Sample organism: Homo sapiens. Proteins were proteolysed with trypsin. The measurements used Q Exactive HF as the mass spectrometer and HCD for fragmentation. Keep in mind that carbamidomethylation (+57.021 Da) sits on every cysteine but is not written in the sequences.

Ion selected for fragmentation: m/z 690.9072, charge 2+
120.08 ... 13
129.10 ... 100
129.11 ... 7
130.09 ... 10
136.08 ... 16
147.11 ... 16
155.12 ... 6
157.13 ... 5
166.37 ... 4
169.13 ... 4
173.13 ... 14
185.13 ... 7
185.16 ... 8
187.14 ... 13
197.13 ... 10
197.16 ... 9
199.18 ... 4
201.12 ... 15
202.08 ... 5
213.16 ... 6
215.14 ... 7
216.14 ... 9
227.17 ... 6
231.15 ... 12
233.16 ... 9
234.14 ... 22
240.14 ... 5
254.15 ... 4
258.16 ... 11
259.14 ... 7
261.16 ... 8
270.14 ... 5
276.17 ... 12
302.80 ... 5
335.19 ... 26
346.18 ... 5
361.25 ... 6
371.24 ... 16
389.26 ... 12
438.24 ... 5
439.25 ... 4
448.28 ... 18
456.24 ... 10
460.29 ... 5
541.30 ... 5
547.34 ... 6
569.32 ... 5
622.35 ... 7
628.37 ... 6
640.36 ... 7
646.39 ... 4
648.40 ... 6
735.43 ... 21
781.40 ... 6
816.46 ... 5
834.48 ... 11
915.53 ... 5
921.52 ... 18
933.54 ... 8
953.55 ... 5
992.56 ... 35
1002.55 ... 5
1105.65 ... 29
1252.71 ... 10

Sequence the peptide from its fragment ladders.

The precursor at m/z 690.9072 with charge 2+ has a neutral mass of 1379.800 Da.

For the y series, read from the C-terminus and start from water plus a proton (19.018):
y1 147.11: +128.09 = K
y2 234.14: +87.03 = S
y3 335.19: +101.05 = T
y4 448.28: +113.09 = L/I
y5 547.34: +99.06 = V
y6 648.40: +101.06 = T
y7 735.43: +87.03 = S
y(n) 921.52: +186.09 = a gap (could be W, or S + V, in either order)
y(n) 992.56: +71.04 = A
y(n) 1105.65: +113.09 = L/I
y(n) 1252.71: +147.06 = F
Step from the last y ion to MH+: 128.10 = K

Beginning at a proton (1.007), read the b ions from the N-terminus:
b2 276.17: +275.16 = a gap (could be F + K, in either order)
b3 389.26: +113.09 = L/I
b4 460.29: +71.03 = A
b6 646.39: +186.10 = a gap (could be S + V, in either order)
b8 834.48: +188.09 = a gap (could be S + T, in either order)
b9 933.54: +99.06 = V

What the steps support is KFLA<gap 186.10>STVLTSK; they leave the rest open. Read L as L or I.

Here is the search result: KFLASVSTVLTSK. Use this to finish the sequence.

SV accounts for the 186.10 gap (calc. 186.100).
The peptide's calculated mass is 1379.802 Da.

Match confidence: 99%
Fragment ions:
y1-18: 129.10
y10: 992.56
y11: 1105.65
y3: 335.19
y2: 234.14
y7: 735.43
y4: 448.28
y9: 921.52
b3-18: 371.24
y1: 147.11
TV internal: 201.12
TV-28 internal: 173.13
imm(F): 120.08
LT-28 internal: 187.14
b2: 276.17
b3: 389.26
b2-18: 258.16
b8: 834.48
LT-18 internal: 197.13
y1-17: 130.09
y12: 1252.71
FL-28 internal: 233.16
y2-18: 216.14
FL internal: 261.16
b9: 933.54
VL-28 internal: 185.16
b2-17: 259.14
LA internal: 185.13
LT internal: 215.14
y5: 547.34
b6-18: 628.37
y6: 648.40
VL internal: 213.16
a3: 361.25
b4: 460.29
LA-28 internal: 157.13
b9-18: 915.53
b8-18: 816.46
b6: 646.39